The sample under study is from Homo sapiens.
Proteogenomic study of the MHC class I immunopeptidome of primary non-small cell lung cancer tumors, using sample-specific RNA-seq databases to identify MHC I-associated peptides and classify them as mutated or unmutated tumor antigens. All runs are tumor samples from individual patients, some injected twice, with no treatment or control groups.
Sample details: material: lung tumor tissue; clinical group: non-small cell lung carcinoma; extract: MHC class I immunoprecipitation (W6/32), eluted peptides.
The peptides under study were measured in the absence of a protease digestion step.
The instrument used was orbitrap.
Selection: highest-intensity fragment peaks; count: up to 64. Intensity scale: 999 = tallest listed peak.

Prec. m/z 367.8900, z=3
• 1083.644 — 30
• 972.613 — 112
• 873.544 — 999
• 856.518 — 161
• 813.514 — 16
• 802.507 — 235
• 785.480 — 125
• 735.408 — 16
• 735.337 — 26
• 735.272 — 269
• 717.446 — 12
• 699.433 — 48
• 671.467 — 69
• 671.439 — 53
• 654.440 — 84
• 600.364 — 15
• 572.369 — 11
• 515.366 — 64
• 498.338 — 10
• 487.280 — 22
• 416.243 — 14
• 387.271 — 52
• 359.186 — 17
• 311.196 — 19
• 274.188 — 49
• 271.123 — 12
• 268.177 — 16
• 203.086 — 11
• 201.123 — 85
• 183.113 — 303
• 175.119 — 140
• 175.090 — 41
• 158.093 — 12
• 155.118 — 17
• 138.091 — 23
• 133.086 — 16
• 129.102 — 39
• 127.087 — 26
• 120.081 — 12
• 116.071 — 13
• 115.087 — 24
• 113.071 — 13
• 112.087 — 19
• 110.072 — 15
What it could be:
  EVAMRKLVR - almost certain, 99%
Mods: none
Formula: C47H88N16O12S
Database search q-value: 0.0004
Protein match: Prelamin-A/C (LMNA, P02545)
Residues: 537-545
Taxon: Homo sapiens
Precursor neutral mass: 1100.648 Da
Residues the ladder does not order: none
Ion assignments: {"y7": 873.544, "y6": 802.507, "y7-NH3": 856.518, "y1": 175.119, "y6-NH3": 785.480, "y8": 972.613, "a2": 201.123, "y5-NH3": 654.440, "y5": 671.467, "y4": 515.366, "y3": 387.271, "y2": 274.188, "internal AM-CO": 175.090, "internal AMRK": 487.280, "immonium R-NH3": 112.087, "internal AMR": 359.186, "internal MRK": 416.243, "y1-NH3": 158.093, "internal AM": 203.086, "y4-NH3": 498.338}